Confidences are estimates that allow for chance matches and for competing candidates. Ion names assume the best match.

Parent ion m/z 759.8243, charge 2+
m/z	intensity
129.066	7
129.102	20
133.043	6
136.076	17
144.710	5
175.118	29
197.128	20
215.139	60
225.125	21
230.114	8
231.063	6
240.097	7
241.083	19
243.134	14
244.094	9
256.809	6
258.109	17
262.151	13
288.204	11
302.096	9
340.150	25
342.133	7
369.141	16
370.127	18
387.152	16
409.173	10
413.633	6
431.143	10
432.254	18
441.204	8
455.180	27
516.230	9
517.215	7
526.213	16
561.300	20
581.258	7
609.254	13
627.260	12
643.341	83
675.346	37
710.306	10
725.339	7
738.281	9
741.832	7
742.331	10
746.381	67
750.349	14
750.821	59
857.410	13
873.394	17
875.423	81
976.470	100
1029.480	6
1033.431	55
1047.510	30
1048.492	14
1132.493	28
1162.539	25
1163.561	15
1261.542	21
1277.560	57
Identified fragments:
175.118 → y(1) +R
288.204 → y(2) +L
643.341 → y(5) +PEE
873.394 → y(7) +DD
1033.431 → y(8) +C(cam)
517.215 → y(8)++
1132.493 → y(9) +V
1261.542 → y(10) +E
258.109 → b(2) +QE
387.152 → b(3) +E
240.097 → b(2)-H2O
241.083 → b(2)-NH3
369.141 → b(3)-H2O
370.127 → b(3)-NH3
230.114 → a(2)
750.821 → p-H2O++
133.043 → immonium C(cam)
Assignment: QEEVC(cam)DDPEELR (prob. 99%)
PTMs: carbamidomethylation on C5
Elemental formula: C60H95N17O27S
Calculated mass: 1517.6304 Da
Bond coverage: 7 of 11
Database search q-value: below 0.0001
From protein: NAD-dependent protein deacetylase sirtuin-7 (SIRT7, Q9NRC8)
Taxon: Homo sapiens
Observed mass: 1517.634 Da

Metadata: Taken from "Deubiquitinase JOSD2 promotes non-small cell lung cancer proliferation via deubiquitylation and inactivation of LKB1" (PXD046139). Source organism: Homo sapiens. Recorded for this sample: material: cell lysate affinity pull-down. Protease used: trypsin. Tandem mass spectra were obtained on Q Exactive Plus by means of HCD fragmentation.